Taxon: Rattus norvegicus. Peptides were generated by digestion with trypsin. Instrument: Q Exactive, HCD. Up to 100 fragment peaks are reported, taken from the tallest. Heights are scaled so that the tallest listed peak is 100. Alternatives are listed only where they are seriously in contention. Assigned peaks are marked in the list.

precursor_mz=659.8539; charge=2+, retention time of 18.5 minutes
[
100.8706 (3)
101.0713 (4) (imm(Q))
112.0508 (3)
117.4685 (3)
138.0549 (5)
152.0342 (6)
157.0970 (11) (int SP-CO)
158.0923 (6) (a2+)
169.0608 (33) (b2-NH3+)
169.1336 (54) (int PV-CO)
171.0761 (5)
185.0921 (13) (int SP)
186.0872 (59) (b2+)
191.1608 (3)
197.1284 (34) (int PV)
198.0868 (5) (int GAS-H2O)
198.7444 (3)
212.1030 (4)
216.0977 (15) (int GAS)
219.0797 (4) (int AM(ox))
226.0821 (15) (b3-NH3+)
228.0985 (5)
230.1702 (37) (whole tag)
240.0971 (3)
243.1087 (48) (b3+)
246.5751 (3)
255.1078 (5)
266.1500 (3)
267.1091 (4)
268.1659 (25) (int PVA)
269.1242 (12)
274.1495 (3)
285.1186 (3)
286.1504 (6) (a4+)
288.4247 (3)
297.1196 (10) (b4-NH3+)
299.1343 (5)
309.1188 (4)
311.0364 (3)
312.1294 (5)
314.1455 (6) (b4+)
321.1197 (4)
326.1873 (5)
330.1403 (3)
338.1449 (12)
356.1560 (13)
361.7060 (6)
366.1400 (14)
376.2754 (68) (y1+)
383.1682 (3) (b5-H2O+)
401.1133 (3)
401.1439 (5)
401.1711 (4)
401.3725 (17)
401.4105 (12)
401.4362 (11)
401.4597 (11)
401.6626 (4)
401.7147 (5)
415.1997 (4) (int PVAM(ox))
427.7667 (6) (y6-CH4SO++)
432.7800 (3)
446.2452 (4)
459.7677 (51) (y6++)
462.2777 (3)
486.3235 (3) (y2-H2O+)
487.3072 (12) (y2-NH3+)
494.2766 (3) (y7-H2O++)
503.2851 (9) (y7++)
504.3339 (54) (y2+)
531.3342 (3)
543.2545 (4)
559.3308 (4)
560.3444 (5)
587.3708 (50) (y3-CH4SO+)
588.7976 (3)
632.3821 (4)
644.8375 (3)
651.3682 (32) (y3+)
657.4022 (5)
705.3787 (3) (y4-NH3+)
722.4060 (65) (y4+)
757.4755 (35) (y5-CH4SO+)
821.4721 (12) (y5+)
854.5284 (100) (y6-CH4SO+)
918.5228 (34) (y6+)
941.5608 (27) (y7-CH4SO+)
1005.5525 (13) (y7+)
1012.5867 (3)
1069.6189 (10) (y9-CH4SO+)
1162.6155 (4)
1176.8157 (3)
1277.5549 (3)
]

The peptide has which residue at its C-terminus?
Lysine, i.e. K.

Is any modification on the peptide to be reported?
Yes, specifically oxidation on M9 and a TMT 6/10/11-plex tag on K11.

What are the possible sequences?
GQGASPVAM(ox)QK(tmt) [0.99]

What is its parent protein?
Vinculin (Vcl, P85972), residues 342 to 352.